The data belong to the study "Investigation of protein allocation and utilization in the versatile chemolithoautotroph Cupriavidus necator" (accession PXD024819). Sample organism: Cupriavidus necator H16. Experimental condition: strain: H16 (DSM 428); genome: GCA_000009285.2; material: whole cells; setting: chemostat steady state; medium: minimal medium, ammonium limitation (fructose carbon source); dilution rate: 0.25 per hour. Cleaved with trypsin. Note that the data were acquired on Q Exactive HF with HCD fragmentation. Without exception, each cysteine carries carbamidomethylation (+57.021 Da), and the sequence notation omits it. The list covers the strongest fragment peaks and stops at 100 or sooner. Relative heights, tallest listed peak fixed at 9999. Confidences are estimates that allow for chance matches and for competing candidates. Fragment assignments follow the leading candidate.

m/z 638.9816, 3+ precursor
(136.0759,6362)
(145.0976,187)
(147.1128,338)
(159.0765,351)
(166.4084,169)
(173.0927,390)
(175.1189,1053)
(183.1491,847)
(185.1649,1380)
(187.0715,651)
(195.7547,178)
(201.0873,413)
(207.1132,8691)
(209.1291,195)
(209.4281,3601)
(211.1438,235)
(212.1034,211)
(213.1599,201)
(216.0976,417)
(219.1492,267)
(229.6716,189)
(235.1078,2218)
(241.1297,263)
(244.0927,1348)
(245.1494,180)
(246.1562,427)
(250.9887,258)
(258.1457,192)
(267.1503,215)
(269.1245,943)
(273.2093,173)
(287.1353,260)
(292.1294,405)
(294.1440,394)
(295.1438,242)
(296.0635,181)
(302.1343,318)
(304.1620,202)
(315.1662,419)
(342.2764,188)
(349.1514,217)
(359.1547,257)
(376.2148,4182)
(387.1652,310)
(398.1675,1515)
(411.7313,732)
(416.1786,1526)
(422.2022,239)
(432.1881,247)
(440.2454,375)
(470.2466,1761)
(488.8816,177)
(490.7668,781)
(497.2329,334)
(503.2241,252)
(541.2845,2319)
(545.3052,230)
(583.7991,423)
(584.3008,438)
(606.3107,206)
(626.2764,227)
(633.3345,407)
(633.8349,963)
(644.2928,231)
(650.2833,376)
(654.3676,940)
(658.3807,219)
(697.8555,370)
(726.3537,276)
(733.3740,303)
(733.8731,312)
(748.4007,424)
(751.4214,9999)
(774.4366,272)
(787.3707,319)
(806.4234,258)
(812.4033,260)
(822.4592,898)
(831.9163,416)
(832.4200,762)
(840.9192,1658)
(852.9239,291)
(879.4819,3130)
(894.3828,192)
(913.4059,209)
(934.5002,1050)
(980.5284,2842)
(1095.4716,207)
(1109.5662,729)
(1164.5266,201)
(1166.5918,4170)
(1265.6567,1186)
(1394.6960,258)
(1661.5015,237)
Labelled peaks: 175.12: y1, 246.16: y2, 470.25: y4, 541.28: y5, 654.37: y6, 751.42: y7, 376.21: y7++, 822.46: y8, 411.73: y8++, 879.48: y9, 440.25: y9++, 980.53: y10, 490.77: y10++, 1109.57: y11, 1166.59: y12, 583.80: y12++, 1265.66: y13, 633.33: y13++, 1394.70: y14, 697.86: y14++, 733.37: y15++, 812.40: y17++, 840.92: y18++, 235.11: b2, 292.13: b3, 349.15: b4, 650.28: b7, 1164.53: b13, 831.92: y18-H2O++, 432.19: b5-H2O, 503.22: b6-H2O, 207.11: a2, 145.10: TA-CO internal, 159.08: GT internal, 173.09: TA internal, 183.15: PL-CO internal, 187.07: GE internal, 201.09: AE internal, 211.14: PL internal, 216.10: GGT internal, 287.14: GGTA internal, 302.13: TAE internal, 359.15: GTAE internal, 136.08: imm. Y, 584.30: y12++ isotope, 733.87: y15++ isotope, 832.42: y18-H2O++ isotope
ID: AYGGTAEVGETGAPLASHAR
How sure: 99%
Runners-up: none close
Modified residues: none
Protein match: Heat shock protein 33 (HSP33) (H16_A1191, Q0KCD9)
Protein's organism: Cupriavidus necator
Measured neutral mass: 1913.923 Da
Cleavage: one end was not made by the enzyme
Order not fixed by the main ion series: A1-Y2, S17-H18